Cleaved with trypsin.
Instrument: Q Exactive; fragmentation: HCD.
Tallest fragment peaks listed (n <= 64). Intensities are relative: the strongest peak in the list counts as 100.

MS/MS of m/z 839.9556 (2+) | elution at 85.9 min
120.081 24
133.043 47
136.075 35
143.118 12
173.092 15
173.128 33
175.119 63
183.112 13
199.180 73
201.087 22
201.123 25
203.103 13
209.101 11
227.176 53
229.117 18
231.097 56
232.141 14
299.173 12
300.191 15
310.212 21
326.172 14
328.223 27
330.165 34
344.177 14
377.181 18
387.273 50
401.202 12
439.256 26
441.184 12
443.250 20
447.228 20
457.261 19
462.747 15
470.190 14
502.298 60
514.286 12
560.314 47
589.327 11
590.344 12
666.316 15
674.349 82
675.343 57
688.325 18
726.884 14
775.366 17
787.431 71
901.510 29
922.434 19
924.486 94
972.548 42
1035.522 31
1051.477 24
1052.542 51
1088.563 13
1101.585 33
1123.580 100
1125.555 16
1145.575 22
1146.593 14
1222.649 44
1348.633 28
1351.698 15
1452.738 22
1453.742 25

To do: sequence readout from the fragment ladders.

A neutral mass of 1677.897 Da follows from the precursor at m/z 839.9556 with charge 2+.

Here is the y series, read from the C-terminus and starting from water plus a proton (19.018):
y1 175.119: +156.101 = R
y3 387.273: +212.154 = a gap that fits L/I + V (order open)
y4 502.298: +115.025 = D
y6 674.349: +172.051 = a gap that fits D + G (order open)
y7 787.431: +113.082 = L/I
y8 924.486: +137.055 = H
y9 1052.542: +128.056 = Q
y10 1123.580: +71.038 = A
y11 1222.649: +99.069 = V
y12 1351.698: +129.049 = E
y13 1452.738: +101.040 = T
From the final y ion to the whole peptide (MH+): 226.17 = a gap consistent with L/I + L/I

b series (read from the N-terminus; start 1.007, a proton):
b2 227.176: +226.169 = a gap consistent with L/I + L/I
b3 328.223: +101.047 = T
b4 457.261: +129.038 = E

Partial sequence: {226.169}TEVAQHL{172.051}D{212.154}R. L stands for leucine or isoleucine, which have the same mass.

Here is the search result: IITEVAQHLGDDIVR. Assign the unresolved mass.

Gap 226.169 -> II (226.168)
Gap 172.051 -> GD (172.048)
Gap 212.154 -> IV (212.152)
Its calculated mass is 1677.905 Da, and the precursor gives 1677.897.

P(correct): 99%
Labelled peaks:
175.12 y1
199.18 a2
201.12 internal EV-CO
203.10 internal TE-CO
227.18 b2
229.12 internal EV
231.10 internal TE
299.17 internal VAQ
310.21 b3-H2O
328.22 b3
330.17 internal TEV
387.27 y3
401.20 internal TEVA
439.26 b4-H2O
443.25 internal ITEV
457.26 b4
462.75 y8++
502.30 y4
674.35 y6
726.88 y13++
787.43 y7
924.49 y8
1035.52 y9-NH3
1052.54 y9
1123.58 y10
1222.65 y11
1351.70 y12
1452.74 y13
1453.74 y13 M+1
Probably mixed in: YSNNTEALLDLSQGR [z=2] - y2 232.14, y4 447.23, y5 560.31, y6 675.34, y8 901.51, y9 972.55, y10 1101.59